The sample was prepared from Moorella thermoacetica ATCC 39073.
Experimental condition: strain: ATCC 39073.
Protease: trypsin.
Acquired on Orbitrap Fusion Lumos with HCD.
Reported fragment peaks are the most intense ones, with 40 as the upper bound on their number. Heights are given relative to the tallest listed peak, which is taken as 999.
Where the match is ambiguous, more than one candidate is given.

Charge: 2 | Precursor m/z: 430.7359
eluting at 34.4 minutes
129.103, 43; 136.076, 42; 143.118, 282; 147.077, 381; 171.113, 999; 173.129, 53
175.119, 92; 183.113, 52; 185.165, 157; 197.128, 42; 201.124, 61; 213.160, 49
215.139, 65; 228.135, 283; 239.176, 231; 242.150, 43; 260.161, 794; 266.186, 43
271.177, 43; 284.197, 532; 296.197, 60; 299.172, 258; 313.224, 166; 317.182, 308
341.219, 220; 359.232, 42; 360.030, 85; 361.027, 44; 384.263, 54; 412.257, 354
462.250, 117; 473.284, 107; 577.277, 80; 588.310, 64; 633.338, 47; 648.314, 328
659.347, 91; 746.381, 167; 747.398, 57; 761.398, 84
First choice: VLADMVGR
Estimated confidence: confident, 99%
Could also be: -
Elemental formula: C36H65N11O11S
Calculated monoisotopic mass: 859.4586 Da
Explained intensity: 21%
Bond coverage: 5 of 7
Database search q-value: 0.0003
Observed mass: 859.457 Da
Order taken from the database: M5-G7
Ion assignments: 175.119 (y1), 462.250 (y4), 577.277 (y5), 648.314 (y6), 761.398 (y7), 213.160 (b2), 284.197 (b3), 266.186 (b3-H2O), 185.165 (a2)